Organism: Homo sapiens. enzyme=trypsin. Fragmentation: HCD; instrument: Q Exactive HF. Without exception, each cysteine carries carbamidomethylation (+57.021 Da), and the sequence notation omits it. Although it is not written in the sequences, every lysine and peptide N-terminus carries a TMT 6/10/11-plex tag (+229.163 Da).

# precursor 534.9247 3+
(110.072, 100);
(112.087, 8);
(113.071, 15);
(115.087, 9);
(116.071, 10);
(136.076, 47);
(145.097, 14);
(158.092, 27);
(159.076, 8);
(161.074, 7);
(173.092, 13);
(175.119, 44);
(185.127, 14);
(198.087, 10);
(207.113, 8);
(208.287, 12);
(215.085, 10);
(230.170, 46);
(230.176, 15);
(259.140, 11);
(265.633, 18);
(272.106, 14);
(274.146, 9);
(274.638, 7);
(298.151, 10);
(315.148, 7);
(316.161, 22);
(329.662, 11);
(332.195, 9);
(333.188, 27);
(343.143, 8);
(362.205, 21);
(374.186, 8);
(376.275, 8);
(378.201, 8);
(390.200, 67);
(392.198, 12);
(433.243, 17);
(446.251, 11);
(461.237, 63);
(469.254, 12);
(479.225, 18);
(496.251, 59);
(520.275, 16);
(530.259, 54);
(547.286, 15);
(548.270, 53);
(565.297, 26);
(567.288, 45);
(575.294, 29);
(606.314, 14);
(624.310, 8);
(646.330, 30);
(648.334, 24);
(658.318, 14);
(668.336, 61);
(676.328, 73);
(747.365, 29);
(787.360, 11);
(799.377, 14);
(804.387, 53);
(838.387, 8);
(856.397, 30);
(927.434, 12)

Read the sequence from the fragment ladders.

Since the precursor at m/z 534.9247 has charge 3+, its neutral mass is 1601.752 Da.

y series | from C-terminus | start H2O + H+ (19.018):
y1 175.119: +156.101 = R
y3 333.188: +158.069 = maybe A + S, or G + T; order not shown
y4 496.251: +163.063 = Y
y5 567.288: +71.037 = A
y6 668.336: +101.048 = T
y7 799.377: +131.041 = M
y8 856.397: +57.020 = G
y9 927.434: +71.037 = A
The whole peptide (MH+) lies 675.33 above the last y ion, matching residues not identified by this step

b ions: N-terminus first, starting mass one proton (1.007):
b1 390.200: +389.193 = C(+57.02) with the terminal +229.16
b2 461.237: +71.037 = A
b3 548.270: +87.033 = S
b4 676.328: +128.058 = Q
b5 747.365: +71.037 = A
b6 804.387: +57.022 = G

From these steps alone: CASQAGMTAY(158.069 Da)R.

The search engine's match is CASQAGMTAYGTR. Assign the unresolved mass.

GT weighs 158.069, for the gap of 158.069.
Peptide mass: 1601.749 Da (calculated).

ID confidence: secure
Matched peaks: immonium R-NH3 112.087; immonium Y 136.076; internal TA-CO 145.097; y1-NH3 158.092; internal AS 159.076; internal TA 173.092; y1 175.119; tag ion 230.170; y2-NH3 259.140; y3-NH3 316.161; y3 333.188; a1 362.205; b1 390.200; a2 433.243; b2 461.237; y4-NH3 479.225; y4 496.251; a3 520.275; b3-H2O 530.259; b3 548.270; y5 567.288; a4 648.334; b4-H2O 658.318; y6 668.336; b4 676.328; b5 747.365; b6-NH3 787.360; y7 799.377; b6 804.387; y8-H2O 838.387; y8 856.397; y9 927.434